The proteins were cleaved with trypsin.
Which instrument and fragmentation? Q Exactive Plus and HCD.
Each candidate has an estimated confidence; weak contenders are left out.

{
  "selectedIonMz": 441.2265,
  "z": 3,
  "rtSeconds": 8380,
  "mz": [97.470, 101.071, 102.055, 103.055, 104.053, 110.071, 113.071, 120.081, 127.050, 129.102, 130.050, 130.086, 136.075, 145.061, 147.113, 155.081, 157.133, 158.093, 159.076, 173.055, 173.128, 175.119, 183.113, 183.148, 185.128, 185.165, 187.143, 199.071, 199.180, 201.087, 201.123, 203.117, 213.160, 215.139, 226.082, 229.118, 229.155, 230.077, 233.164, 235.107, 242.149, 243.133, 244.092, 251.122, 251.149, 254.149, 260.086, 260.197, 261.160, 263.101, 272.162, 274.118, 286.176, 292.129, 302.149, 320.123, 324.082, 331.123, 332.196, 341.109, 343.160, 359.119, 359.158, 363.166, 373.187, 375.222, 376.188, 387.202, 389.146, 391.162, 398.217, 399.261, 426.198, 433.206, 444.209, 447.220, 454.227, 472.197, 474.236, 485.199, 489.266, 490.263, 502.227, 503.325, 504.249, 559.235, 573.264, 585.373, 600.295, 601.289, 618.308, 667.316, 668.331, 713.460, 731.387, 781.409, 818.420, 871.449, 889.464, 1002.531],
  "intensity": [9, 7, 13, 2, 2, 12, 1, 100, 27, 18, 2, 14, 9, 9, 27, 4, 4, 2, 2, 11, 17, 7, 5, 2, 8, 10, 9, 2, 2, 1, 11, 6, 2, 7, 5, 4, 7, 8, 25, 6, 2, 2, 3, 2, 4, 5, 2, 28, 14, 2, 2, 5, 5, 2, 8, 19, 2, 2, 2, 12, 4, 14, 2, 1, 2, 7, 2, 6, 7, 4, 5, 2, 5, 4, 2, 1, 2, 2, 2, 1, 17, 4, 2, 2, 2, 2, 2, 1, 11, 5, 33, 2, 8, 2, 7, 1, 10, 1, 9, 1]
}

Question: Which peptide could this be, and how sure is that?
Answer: {"GDFLASLENDIK": "99%"}

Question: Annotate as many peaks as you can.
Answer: 120.08 = imm. F, 618.31 = y5, 260.20 = y2, 147.11 = y1, 233.16 = internal FL-CO, 320.12 = b3, 129.10 = y1-H2O, 489.27 = y4, 173.13 = internal SL-CO, 261.16 = internal FL, 359.12 = internal END, 130.09 = y1-NH3, 102.06 = imm. E, 341.11 = internal END-H2O, 173.06 = b2, 201.12 = internal SL, 600.30 = y5-H2O, 818.42 = y7, 145.06 = a2, 889.46 = y8, 230.08 = internal ND, 185.13 = internal LA, 215.14 = internal LE-CO, 731.39 = y6, 375.22 = y3, 235.11 = internal DF-CO, 226.08 = internal EN-H2O, 601.29 = y5-NH3, 183.11 = internal SL-H2O, 254.15 = internal LAS-H2O, 433.21 = b4, 343.16 = internal NDI, 157.13 = internal LA-CO, 229.12 = internal DI, 244.09 = internal EN, 243.13 = internal LE, 332.20 = internal FLA, 159.08 = internal AS, 504.25 = b5, 573.26 = b6-H2O, 292.13 = a3, 444.21 = internal SLEN, 263.10 = internal DF, 272.16 = internal LAS, 376.19 = internal DFL, 1002.53 = y9, 871.45 = y8-H2O, 447.22 = internal DFLA

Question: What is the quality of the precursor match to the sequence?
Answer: The m/z calculates to 441.2260, so the error is +1.2 ppm.

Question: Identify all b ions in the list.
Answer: b2, b3, b4 and b5.

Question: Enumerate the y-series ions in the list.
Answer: y1, y2, y3, y4, y5, y6, y7, y8 and y9.